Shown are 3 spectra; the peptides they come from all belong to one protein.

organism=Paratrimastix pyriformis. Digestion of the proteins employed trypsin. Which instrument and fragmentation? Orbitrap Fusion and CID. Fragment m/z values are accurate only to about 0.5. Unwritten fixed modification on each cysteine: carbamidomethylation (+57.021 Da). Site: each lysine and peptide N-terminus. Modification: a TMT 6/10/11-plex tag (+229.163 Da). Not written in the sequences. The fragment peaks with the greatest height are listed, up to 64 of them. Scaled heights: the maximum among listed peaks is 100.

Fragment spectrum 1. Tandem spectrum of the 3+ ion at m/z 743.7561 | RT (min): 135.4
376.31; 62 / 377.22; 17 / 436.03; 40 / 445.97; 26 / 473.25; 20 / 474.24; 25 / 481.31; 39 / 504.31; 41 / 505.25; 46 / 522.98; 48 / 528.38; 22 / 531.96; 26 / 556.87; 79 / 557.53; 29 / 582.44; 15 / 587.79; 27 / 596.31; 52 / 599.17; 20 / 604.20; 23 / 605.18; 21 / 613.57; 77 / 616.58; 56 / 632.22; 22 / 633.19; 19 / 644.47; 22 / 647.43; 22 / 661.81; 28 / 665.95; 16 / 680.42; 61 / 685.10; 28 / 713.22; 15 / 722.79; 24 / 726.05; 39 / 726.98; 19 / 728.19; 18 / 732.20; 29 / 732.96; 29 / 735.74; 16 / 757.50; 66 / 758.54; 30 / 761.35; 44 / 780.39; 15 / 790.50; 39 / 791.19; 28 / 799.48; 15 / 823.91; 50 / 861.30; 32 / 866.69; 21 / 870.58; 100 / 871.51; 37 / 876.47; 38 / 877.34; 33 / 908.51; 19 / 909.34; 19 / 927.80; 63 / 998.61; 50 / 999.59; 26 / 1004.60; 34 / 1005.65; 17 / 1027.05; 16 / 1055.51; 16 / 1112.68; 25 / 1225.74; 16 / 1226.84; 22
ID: SLVDIIQGGLQDEQQK
Confidence: secure, 99%
Identified fragments: y1 = 376.31, y1 M+1 = 377.22, y2 = 504.31, b8 2+ = 528.38, b9 2+ = 556.87, y8 2+ = 587.79, b10 2+ = 613.57, y9 2+ = 616.58, b4 = 644.47, y10 2+ = 680.42, b12-H2O 2+ = 726.05, b5 = 757.50, b5 M+1 = 758.54, y4 = 761.35, b13-H2O 2+ = 790.50, b13 2+ = 799.48, b6 = 870.58, b6 M+1 = 871.51, y5 = 876.47, b15 2+ = 927.80, b7 = 998.61, b7 M+1 = 999.59, y6 = 1004.60, y6 M+1 = 1005.65, b8 = 1055.51, b9 = 1112.68, b10 = 1225.74

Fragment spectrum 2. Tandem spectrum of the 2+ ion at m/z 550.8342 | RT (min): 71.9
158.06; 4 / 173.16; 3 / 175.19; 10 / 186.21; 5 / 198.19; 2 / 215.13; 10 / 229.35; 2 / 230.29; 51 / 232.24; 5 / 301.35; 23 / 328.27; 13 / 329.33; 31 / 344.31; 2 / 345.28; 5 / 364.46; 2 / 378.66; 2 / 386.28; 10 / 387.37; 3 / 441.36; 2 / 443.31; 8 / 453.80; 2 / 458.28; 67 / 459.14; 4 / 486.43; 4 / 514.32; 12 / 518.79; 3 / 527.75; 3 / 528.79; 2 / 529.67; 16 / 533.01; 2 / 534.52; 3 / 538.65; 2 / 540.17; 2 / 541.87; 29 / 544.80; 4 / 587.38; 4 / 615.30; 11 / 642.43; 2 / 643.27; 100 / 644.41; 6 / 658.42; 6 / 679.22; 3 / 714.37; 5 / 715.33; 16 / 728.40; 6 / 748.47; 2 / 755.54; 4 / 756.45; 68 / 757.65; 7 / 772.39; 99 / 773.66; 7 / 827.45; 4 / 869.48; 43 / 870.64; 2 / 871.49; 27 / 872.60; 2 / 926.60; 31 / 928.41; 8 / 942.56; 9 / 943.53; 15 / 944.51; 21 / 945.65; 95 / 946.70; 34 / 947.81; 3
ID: VGGAEIIGR
Confidence: secure, 99%
Identified fragments: y1-NH3 = 158.06, y1 = 175.19, y2-NH3 = 215.13, y2 = 232.24, a1 = 301.35, y3-NH3 = 328.27, b1 = 329.33, y3 = 345.28, b2 = 386.28, b2 M+1 = 387.37, y4-NH3 = 441.36, b3 = 443.31, y4 = 458.28, y4 M+1 = 459.14, b4 = 514.32, precursor-H2O 2+ = 541.87, y5 = 587.38, b5 = 643.27, b5 M+1 = 644.41, y6 = 658.42, y7 = 715.33, b6 = 756.45, b6 M+1 = 757.65, y8 = 772.39, b7 = 869.48, b7 M+1 = 870.64, b8 = 926.60

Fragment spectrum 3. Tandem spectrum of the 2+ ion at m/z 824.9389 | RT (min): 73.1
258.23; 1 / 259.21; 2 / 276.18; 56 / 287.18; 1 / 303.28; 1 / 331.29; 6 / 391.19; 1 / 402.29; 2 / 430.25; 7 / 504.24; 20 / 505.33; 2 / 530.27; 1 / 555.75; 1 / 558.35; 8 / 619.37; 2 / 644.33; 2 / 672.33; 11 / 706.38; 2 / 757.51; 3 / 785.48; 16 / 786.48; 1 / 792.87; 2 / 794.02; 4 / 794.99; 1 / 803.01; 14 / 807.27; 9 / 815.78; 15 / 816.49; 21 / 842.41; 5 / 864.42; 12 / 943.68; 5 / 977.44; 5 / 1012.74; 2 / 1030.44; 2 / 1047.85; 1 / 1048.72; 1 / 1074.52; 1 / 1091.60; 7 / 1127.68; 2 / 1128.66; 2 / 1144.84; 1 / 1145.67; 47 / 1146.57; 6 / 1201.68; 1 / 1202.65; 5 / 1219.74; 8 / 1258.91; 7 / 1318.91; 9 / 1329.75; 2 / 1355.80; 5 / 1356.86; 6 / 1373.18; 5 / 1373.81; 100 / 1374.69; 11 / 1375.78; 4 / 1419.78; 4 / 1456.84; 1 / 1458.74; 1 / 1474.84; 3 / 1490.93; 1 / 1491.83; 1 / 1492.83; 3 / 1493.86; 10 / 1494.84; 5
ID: TVQNLGTSDIDTR
Confidence: secure, 99%
Identified fragments: y2-NH3 = 259.21, y2 = 276.18, b1 = 331.29, y3 = 391.19, a2 = 402.29, b2 = 430.25, y4 = 504.24, y4 M+1 = 505.33, b3 = 558.35, b4 = 672.33, a5 = 757.51, b5 = 785.48, b5 M+1 = 786.48, y7 = 807.27, precursor-H2O 2+ = 815.78, b6 = 842.41, y8 = 864.42, b7 = 943.68, y9 = 977.44, b8 = 1030.44, y10 = 1091.60, b9-NH3 = 1128.66, b9 = 1145.67, b9 M+1 = 1146.57, y11-NH3 = 1202.65, y11 = 1219.74, b10 = 1258.91, y12 = 1318.91, b11-H2O = 1355.80, b11-NH3 = 1356.86, b11 = 1373.81, b11 M+1 = 1374.69, b12 = 1474.84

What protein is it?
Splicing factor 3B subunit 1 (PAPYR_8984, A0ABQ8UEZ7).

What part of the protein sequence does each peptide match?
SLVDIIQGGLQDEQQK (225-240), VGGAEIIGR (396-404), TVQNLGTSDIDTR (427-439).

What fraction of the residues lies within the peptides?
That is 38 of 858 residues, so 4%.